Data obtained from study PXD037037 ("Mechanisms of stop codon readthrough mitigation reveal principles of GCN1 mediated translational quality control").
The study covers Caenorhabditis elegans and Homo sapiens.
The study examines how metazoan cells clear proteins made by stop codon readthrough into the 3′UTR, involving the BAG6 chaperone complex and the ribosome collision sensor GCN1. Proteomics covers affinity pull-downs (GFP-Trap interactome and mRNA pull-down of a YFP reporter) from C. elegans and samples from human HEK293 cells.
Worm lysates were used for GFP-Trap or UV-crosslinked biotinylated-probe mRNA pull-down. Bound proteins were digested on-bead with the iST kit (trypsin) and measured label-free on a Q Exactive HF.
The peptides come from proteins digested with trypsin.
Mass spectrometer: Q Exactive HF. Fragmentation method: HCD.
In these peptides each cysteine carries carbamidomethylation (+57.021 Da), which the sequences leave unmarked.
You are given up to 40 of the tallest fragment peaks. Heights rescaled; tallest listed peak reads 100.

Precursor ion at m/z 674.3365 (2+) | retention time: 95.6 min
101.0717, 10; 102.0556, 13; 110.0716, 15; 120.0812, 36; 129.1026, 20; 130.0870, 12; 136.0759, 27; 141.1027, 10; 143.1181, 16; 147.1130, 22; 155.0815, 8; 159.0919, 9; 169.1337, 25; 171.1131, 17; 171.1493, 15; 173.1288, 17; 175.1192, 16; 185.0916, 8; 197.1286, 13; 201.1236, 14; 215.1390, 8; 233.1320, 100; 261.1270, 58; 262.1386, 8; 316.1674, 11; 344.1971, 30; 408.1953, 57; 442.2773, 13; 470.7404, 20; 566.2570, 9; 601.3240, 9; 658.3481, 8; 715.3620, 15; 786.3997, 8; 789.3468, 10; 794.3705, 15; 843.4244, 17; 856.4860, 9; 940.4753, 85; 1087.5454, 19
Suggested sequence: M[Oxidation]IFPGAGGPELDK, 99%
Mods: oxidation on M1; Calculated mass: 1346.6540 Da; Precursor error: +3.3 ppm; Intensity explained: 67%; Bond coverage: 9 of 12; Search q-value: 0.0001; Organism: Caenorhabditis elegans; Order not fixed by the main ion series: M1-I2, P9-L11
Explained peaks: imm. E (102.0556); imm. F (120.0812); y1-H2O+ (129.1026); y1-NH3+ (130.0870); y1+ (147.1130); internal PG (155.0815); b2-CH4SO+ (197.1286); a2+ (233.1320); b2+ (261.1270); y2+ (262.1386); b3-CH4SO+ (344.1971); b3+ (408.1953); y10++ (470.7404); y5+ (601.3240); y6+ (658.3481); y7+ (715.3620); y8+ (786.3997); y9+ (843.4244); y10+ (940.4753); y11+ (1087.5454)